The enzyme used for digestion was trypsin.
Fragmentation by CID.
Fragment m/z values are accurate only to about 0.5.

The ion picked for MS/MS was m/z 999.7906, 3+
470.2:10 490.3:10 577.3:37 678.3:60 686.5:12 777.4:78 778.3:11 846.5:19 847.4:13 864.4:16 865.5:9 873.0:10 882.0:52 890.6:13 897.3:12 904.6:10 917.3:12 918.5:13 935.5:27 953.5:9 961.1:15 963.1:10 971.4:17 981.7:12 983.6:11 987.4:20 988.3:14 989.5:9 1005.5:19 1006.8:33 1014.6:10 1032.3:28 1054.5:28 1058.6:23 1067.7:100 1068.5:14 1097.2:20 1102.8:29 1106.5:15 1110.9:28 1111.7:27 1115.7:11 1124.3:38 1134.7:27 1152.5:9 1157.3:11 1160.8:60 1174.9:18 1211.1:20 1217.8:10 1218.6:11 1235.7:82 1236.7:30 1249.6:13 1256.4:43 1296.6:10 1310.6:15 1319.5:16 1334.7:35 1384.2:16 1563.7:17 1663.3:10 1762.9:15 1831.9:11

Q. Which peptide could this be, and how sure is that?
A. NSEGVYTLAADQNADNVTEDIVTSEEGR, high

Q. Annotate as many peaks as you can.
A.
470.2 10 b5-NH3
490.3 10 y4
577.3 37 y5
678.3 60 y6
686.5 12 none
777.4 78 y7
778.3 11 y7 isotope
846.5 19 b8-H2O
847.4 13 b8-H2O isotope
864.4 16 b8
865.5 9 b8 isotope
873.0 10 b17-H2O++
882.0 52 b17++
890.6 13 y8
897.3 12 none
904.6 10 none
917.3 12 none
918.5 13 b9-NH3
935.5 27 b9
953.5 9 none
961.1 15 none
963.1 10 none
971.4 17 none
981.7 12 none
983.6 11 none
987.4 20 none
988.3 14 none
989.5 9 none
1005.5 19 y9
1006.8 33 b10
1014.6 10 none
1032.3 28 y19++
1054.5 28 b20++
1058.6 23 none
1067.7 100 y20++
1068.5 14 none
1097.2 20 none
1102.8 29 none
1106.5 15 none
1110.9 28 none
1111.7 27 none
1115.7 11 none
1124.3 38 y21++
1134.7 27 y10
1152.5 9 none
1157.3 11 none
1160.8 60 b22++
1174.9 18 y22++
1211.1 20 b23++
1217.8 10 none
1218.6 11 y11-NH3
1235.7 82 y11
1236.7 30 y11 isotope
1249.6 13 b12
1256.4 43 y23++
1296.6 10 none
1310.6 15 none
1319.5 16 b25++
1334.7 35 y12
1384.2 16 none
1563.7 17 y14
1663.3 10 none
1762.9 15 b17
1831.9 11 none